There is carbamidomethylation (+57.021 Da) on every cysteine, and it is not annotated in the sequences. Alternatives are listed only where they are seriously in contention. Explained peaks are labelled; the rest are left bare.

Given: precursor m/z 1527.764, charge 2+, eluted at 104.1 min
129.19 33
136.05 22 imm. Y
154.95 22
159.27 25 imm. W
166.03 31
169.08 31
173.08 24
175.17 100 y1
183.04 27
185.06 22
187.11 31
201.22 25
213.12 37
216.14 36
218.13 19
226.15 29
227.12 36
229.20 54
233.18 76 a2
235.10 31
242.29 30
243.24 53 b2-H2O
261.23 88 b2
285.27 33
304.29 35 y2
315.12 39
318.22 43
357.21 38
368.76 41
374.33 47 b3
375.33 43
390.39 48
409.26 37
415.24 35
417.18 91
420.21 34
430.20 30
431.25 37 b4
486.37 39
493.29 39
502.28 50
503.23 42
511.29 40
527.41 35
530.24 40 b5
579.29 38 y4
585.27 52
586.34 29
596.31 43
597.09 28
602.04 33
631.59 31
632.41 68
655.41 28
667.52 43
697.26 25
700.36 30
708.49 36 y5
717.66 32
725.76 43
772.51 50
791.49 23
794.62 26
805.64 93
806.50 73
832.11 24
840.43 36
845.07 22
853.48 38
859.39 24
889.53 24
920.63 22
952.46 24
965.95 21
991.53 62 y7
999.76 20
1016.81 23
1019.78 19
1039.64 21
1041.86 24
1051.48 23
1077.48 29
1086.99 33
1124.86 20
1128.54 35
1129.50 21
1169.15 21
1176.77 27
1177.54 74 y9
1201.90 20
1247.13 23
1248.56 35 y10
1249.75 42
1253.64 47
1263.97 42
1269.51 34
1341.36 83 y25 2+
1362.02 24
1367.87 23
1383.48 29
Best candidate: IFLGVGTGEALNEIATGYAGEWPEFKER (confidence 90%)
Monoisotopic mass: 3053.5135 Da
Share of listed intensity explained: 23%
Order not fixed by the main ion series: I1-F2, G6-Y18, G20-E21, W22-P23, F25-K26

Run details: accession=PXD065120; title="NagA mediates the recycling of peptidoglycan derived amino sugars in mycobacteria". This sample is of Mycolicibacterium smegmatis origin. Experimental condition: material: whole cells; medium: Middlebrook 7H9; time: mid-exponential phase (OD600 0.8); genotype: wild type. For digestion, trypsin was used. The instrument used was Orbitrap Fusion. Fragment m/z values are accurate only to about 0.5.